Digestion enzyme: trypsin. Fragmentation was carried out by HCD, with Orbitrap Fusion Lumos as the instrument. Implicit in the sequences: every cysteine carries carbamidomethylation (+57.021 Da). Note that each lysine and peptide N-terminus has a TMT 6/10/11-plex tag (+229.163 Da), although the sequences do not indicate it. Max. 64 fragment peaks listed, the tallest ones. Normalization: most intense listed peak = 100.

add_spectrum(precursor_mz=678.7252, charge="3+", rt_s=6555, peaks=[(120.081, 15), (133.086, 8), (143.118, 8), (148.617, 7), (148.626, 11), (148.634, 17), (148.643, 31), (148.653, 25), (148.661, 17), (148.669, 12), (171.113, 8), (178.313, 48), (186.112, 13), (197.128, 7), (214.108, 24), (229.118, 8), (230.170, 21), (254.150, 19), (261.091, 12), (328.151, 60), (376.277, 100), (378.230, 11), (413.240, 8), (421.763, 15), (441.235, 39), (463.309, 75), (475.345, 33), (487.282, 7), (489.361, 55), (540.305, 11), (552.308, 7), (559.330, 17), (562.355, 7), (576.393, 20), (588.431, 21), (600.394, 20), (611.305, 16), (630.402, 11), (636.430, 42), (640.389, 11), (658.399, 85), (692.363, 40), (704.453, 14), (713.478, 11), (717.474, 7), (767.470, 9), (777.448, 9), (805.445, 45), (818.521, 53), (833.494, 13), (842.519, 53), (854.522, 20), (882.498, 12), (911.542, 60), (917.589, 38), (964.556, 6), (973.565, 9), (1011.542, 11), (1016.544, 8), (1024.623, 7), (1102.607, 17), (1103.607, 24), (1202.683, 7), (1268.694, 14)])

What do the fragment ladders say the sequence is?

Converting the precursor at m/z 678.7252 (3+) to neutral mass gives 2033.154 Da.

Here is the y series, read from the C-terminus and starting from water plus a proton (19.018):
y1 376.277: +357.259 = K(+229.16)
y2 463.309: +87.032 = S
y3 576.393: +113.084 = L/I
y4 704.453: +128.060 = Q
y5 833.494: +129.041 = E
Step from the last y ion to MH+: 1200.67 = an unread stretch

In the b series, reading runs from the N-terminus and begins at a proton (1.007):
b(n) 600.394: +599.387 = an unread stretch
b(n) 713.478: +113.084 = L/I
b(n) 842.519: +129.041 = E
b(n) 973.565: +131.046 = M
b(n) 1102.607: +129.042 = E

From b 1102.607, y 833.494 and the neutral mass: 99.07 = V

The steps fix [599.387 Da]LEMEVEQLSK, where a mass stands for residues that they leave open. Each L may be isoleucine.

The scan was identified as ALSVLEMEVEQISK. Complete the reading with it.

The gap of 599.387 is (tmt)-ALSV, calculated 599.385.
Calculated mass 2033.148 Da; observed 2033.154 Da.

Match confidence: very strong
Ions assigned: 230.17 is tag ion, 376.28 is y1, 463.31 is y2, 576.39 is y3, 600.39 is b4, 704.45 is y4, 713.48 is b5, 833.49 is y5, 842.52 is b6, 973.57 is b7, 1102.61 is b8, 1103.61 is b8 13C